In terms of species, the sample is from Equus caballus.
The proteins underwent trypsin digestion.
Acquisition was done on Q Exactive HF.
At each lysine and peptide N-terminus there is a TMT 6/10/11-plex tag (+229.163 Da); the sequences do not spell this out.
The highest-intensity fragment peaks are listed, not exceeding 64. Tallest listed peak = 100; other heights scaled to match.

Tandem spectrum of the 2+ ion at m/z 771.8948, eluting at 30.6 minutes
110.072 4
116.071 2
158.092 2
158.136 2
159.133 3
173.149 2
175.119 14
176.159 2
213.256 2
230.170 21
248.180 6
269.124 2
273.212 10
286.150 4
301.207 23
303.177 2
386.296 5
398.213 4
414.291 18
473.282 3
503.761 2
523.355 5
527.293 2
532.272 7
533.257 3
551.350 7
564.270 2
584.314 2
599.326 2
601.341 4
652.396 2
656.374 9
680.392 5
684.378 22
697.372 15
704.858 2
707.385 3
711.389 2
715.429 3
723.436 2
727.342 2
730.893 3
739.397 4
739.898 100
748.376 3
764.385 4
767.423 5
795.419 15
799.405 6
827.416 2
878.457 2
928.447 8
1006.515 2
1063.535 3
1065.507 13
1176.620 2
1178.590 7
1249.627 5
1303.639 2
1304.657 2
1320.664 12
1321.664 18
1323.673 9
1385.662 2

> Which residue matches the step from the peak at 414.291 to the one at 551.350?
The step is 137.059; histidine (H) has residue mass 137.059 and matches it.

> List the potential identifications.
{"ALHEDM[Oxidation]QGLQR": "99%"}

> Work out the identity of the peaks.
y(1) 175.119
y(2) 303.177
y(4) 473.282
y(5) 601.341
y(6) 748.376
b(1) 301.207
b(2) 414.291
b(3) 551.350
b(4) 680.392
b(5) 795.419
b(5)²⁺ 398.213
b(8)²⁺ 564.270
y(1)-NH3 158.092
y(2)-NH3 286.150
y(5)-NH3 584.314
y(6)-CH4SO 684.378
y(7)-CH4SO 799.405
y(8)-CH4SO 928.447
y(9)-CH4SO 1065.507
y(10)-CH4SO 1178.590
b(6)-CH4SO 878.457
b(7)-CH4SO 1006.515
b(8)-CH4SO 1063.535
b(9)-CH4SO 1176.620
a(1) 273.212
a(2) 386.296
a(3) 523.355
a(4) 652.396
a(5) 767.423
prec-CH4SO²⁺ 739.898
imm. H 110.072
cleaved tag 230.170

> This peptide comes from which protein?
Smoothelin like 2 (SMTNL2, A0A3Q2H2M7), residues 30 to 40.

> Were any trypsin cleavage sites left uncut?
The peptide contains none.

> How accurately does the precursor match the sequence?
The m/z should be 771.8984 in theory, so the error is -4.7 ppm.